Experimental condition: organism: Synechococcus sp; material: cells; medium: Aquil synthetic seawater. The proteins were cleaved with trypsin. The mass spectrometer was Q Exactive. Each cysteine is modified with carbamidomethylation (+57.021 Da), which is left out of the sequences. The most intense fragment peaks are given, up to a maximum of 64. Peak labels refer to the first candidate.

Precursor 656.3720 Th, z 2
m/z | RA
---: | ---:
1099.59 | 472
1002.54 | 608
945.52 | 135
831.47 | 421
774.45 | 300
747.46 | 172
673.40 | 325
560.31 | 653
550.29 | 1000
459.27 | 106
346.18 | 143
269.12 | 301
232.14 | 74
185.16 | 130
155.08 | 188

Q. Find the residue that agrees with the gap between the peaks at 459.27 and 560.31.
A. The observed gap, 101.04, agrees with the residue mass of threonine (T), 101.05.

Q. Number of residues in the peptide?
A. 13 residues long.

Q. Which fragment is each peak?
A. 155.08 -> internal-PG; 185.16 -> a(2); 232.14 -> y(2); 269.12 -> internal-PGN; 346.18 -> y(3); 459.27 -> y(4); 550.29 -> y(11)++; 560.31 -> y(5); 673.40 -> y(6); 774.45 -> y(7); 831.47 -> y(8); 945.52 -> y(9); 1002.54 -> y(10); 1099.59 -> y(11)

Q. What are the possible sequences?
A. LVPGNGTITINGR
Confidence: 99%

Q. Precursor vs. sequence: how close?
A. Calc. m/z 656.3726, error -0.9 ppm.